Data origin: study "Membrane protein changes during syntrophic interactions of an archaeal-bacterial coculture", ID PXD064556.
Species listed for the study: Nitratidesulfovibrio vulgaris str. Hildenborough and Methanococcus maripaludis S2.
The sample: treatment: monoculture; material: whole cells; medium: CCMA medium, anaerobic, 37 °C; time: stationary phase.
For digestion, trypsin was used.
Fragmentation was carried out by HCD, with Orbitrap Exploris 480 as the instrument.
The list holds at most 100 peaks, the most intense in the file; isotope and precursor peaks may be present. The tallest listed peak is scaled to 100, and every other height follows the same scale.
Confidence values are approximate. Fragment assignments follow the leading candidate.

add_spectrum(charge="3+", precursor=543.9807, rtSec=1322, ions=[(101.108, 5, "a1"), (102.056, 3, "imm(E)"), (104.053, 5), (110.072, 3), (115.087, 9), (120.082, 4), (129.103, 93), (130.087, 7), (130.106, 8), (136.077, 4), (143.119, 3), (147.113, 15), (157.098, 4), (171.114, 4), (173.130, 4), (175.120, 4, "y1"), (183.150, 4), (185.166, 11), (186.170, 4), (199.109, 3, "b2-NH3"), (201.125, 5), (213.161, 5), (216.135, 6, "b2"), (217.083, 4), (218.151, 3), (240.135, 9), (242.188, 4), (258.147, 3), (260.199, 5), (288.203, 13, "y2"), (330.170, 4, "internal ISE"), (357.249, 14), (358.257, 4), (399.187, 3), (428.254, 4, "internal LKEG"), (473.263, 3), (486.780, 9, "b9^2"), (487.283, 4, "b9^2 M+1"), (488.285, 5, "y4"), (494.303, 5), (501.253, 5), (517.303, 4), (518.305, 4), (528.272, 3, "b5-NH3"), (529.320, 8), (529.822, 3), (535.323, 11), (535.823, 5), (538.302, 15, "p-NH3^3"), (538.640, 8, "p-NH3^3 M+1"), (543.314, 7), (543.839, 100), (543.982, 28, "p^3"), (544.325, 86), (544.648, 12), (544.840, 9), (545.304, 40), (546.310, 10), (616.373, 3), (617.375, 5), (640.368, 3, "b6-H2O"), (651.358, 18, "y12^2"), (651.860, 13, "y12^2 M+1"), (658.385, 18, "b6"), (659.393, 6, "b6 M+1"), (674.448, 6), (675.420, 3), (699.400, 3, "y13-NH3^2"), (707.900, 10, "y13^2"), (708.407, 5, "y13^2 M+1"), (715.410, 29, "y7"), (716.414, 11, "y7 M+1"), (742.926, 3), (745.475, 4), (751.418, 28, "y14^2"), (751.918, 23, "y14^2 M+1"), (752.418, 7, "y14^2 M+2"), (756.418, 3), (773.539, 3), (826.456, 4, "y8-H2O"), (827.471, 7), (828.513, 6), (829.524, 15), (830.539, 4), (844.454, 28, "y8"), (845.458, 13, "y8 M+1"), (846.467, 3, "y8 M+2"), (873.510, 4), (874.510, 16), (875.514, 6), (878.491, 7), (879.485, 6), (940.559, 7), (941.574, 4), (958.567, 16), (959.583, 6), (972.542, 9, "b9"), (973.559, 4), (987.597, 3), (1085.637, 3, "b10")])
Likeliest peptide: KSISELKEGIGAELR
Estimated probability: 99%
PTMs: none
Calculated monoisotopic mass: 1628.9097 Da
Precursor error: +6.5 ppm
Intensity explained: 33%
Organism: Methanococcus maripaludis
Order not shown by the fragments: S4-L6, A12-E13